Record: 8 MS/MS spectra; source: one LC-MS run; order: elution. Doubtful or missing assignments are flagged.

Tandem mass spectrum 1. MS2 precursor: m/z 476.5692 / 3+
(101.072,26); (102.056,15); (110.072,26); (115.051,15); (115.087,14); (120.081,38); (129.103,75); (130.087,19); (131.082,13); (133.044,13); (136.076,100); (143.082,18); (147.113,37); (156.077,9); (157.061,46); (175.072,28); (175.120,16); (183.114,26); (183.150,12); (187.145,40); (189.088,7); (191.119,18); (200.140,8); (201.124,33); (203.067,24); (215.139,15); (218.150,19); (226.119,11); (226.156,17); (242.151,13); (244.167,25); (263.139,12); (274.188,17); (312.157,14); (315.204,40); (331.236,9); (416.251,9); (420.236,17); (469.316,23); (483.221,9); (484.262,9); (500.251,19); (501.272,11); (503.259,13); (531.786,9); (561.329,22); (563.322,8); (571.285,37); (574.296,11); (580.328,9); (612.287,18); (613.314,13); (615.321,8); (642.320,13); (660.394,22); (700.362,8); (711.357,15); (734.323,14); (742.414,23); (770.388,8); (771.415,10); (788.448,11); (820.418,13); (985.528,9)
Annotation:
imm Q: 101.072
imm E: 102.056
imm F: 120.081
y1-H2O: 129.103
y1-NH3: 130.087
imm Y: 136.076
y1: 147.113
a2: 175.072
y2-H2O: 200.140
y2-NH3: 201.124
b2: 203.067
y2: 218.150
y3: 315.204
y4: 416.251
internal NKEQ: 500.251
y9++: 531.786
y5: 563.322
y10++: 613.314
y7: 820.418
Candidates:
* SDYNKEQFTPAK (confidence 99%)
Mass error: +9.0 ppm | Bonds covered: 8 of 11

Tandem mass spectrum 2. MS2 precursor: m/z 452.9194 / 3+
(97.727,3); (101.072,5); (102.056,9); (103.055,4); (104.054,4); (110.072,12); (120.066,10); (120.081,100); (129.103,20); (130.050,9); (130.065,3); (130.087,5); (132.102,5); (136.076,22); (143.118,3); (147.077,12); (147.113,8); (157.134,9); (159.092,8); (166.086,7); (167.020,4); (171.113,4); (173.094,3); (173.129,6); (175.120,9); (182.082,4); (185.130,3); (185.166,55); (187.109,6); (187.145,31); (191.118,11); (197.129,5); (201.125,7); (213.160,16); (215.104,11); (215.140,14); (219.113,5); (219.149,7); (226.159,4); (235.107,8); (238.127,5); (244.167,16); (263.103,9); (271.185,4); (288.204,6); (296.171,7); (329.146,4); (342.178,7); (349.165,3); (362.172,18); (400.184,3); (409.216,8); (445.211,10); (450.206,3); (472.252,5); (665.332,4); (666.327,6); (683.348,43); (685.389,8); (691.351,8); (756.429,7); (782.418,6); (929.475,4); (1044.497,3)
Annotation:
imm H: 110.072
imm F: 120.081
y1-H2O: 129.103
y1-NH3: 130.087
y1: 147.113
a2: 185.166
internal VD-CO: 187.109
internal VP: 197.129
b2: 213.160
internal VD: 215.104
internal DF-CO: 235.107
internal DF: 263.103
y6++: 342.178
internal PNH: 349.165
internal VDF: 362.172
y4: 472.252
y6-H2O: 665.332
y6-NH3: 666.327
y6: 683.348
y7: 782.418
Candidates:
* VIVDFVPNHTSK at M+1 (confidence 99%)
Bonds covered: 5 of 11

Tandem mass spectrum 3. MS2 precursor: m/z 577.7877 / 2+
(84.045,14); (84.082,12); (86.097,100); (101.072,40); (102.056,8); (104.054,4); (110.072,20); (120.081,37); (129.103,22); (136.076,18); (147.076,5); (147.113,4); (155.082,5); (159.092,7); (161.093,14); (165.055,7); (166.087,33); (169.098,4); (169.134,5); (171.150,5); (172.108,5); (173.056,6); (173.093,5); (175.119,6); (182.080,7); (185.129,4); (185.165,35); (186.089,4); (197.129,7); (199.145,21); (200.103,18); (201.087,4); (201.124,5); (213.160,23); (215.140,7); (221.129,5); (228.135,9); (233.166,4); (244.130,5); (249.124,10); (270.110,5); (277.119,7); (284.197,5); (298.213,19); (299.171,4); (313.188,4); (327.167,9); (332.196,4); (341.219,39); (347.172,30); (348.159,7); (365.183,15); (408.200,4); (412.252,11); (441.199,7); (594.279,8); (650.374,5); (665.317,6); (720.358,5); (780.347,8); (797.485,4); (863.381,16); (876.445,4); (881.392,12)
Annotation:
imm Q-NH3: 84.045
imm L/I: 86.097
imm Q: 101.072
imm H: 110.072
imm W: 159.092
y2: 161.093
b4: 408.200
b8++: 441.199
b5: 594.279
b6: 665.317
b7: 780.347
b8-H2O: 863.381
b8: 881.392
Candidates:
* HAQAWADTLAA (confidence 85%)
Mass error: +8.0 ppm | Bonds covered: 6 of 10

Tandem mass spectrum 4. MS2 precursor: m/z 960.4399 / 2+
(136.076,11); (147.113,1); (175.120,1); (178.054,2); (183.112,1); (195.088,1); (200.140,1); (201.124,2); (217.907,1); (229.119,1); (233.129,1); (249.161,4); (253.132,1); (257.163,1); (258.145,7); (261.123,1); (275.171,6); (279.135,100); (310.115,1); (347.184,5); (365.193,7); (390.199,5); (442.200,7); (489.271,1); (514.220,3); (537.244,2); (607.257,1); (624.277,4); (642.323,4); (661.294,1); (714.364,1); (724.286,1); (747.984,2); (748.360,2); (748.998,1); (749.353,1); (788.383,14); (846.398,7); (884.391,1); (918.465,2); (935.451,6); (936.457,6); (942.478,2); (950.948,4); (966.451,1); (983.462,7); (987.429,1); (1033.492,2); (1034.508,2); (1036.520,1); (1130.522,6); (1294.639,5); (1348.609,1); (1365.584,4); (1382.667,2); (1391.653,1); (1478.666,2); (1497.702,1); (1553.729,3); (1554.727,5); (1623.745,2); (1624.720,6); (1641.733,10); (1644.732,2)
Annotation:
imm Y: 136.076
internal ID-CO: 201.124
internal ID: 229.119
a2: 249.161
y2-H2O: 261.123
y2: 279.135
y3: 442.200
b6: 748.360
b8: 918.465
b9: 1033.492
b12: 1391.653
b13: 1478.666
b14-H2O: 1623.745
b14-NH3: 1624.720
b14: 1641.733
Candidates:
* YIKNNDGIDTEQSYPY (confidence 75%)

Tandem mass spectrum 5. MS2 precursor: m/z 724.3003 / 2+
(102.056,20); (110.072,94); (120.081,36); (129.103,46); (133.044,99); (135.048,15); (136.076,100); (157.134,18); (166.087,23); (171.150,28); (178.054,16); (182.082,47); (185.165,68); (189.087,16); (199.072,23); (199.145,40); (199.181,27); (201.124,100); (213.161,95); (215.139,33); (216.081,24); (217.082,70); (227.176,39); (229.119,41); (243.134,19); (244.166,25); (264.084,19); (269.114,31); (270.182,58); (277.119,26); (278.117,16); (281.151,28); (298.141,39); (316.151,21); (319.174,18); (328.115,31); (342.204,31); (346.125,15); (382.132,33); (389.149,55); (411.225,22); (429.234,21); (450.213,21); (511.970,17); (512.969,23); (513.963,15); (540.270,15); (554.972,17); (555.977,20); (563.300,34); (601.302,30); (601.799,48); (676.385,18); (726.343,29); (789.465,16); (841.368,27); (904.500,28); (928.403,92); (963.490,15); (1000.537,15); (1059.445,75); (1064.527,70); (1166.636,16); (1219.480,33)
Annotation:
imm C(cam): 133.044
imm Y: 136.076
y1: 182.082
a2: 201.124
b2: 229.119
y2: 269.114
b3: 389.149
y6: 726.343
y7: 841.368
y8: 928.403
y9: 1059.445
y10: 1219.480
Candidates:
* DLC[+57.0215]MSDDRVSSY (confidence 99%)
Mass error: +7.3 ppm | Bonds covered: 7 of 11

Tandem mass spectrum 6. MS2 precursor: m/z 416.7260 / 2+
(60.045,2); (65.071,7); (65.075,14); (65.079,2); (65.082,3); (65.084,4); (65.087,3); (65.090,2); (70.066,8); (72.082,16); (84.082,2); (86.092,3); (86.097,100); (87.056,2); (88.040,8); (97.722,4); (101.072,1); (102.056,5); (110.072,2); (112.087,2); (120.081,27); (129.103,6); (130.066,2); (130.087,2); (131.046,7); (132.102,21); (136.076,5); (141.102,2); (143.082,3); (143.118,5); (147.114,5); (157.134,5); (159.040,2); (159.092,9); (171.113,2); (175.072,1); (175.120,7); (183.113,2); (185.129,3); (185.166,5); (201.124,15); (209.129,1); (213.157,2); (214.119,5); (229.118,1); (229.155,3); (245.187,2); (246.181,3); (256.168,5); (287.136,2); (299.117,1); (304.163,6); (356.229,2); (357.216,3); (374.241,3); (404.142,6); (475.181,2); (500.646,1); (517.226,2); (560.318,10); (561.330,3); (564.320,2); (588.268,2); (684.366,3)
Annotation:
a1: 60.045
imm L/I: 86.097
imm N: 87.056
imm D: 88.040
y1: 132.102
b2: 175.072
y2: 245.187
b4: 404.142
b5: 517.226
b6: 588.268
Candidates:
* SSNDIALL (confidence 65%)

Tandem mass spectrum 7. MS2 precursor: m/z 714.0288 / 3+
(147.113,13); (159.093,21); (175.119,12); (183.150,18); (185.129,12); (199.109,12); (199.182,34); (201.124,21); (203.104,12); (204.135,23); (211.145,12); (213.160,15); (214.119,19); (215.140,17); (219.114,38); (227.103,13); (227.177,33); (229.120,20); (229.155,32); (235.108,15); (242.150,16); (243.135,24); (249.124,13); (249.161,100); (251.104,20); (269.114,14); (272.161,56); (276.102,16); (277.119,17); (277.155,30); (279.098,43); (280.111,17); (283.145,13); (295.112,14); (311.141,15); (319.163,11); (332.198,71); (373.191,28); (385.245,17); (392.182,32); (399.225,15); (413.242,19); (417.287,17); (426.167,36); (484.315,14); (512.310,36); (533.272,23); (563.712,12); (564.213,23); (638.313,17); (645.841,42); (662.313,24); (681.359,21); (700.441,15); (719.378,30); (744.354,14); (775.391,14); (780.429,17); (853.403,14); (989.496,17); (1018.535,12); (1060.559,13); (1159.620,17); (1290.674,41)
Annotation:
y1: 147.113
y2: 204.135
a2: 249.161
b2: 277.155
y3: 319.163
b3: 392.182
internal DYF: 426.167
y12++: 645.841
y6: 681.359
y13++: 719.378
y7: 780.429
y12: 1290.674
Candidates:
* LYDYFFPENGLVAYKDGK at M+1 (confidence 99%)
Bonds covered: 9 of 17

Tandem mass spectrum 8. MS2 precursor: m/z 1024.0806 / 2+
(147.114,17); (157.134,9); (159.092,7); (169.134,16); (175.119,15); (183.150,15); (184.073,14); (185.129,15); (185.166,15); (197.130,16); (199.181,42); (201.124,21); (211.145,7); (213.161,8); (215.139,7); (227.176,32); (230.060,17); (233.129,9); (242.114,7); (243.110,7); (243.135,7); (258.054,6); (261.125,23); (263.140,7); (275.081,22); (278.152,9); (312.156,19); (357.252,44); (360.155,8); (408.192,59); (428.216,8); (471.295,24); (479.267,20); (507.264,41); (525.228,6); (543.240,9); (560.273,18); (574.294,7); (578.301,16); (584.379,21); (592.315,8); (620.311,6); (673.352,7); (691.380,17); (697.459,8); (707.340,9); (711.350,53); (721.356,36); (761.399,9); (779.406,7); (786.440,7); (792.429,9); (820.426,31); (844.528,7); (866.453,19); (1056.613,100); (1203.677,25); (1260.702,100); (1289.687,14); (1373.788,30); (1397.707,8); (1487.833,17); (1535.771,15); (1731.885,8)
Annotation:
y1: 147.114
a2: 199.181
b2: 227.176
y3: 357.252
internal FPD: 360.155
y4: 471.295
y5: 584.379
b7: 673.352
y6: 697.459
b8: 786.440
y7: 844.528
y9: 1056.613
y10: 1203.677
y11: 1260.702
y12: 1373.788
y13: 1487.833
Candidates:
* IISSGTNLGFPDFILNPLK at M+1 (confidence 99%)
Bonds covered: 12 of 18

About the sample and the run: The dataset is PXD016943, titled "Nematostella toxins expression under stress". The sample analysed here came from Nematostella vectensis. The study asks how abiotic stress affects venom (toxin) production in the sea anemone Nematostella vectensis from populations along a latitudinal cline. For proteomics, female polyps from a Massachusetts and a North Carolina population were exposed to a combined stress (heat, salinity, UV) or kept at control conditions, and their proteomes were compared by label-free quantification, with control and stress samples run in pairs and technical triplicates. Experimental condition: material: whole polyps (3 females pooled); strain: North Carolina population; treatment: control (20 °C, normal conditions). The protease here was trypsin. Instrument and fragmentation method: Q Exactive, HCD.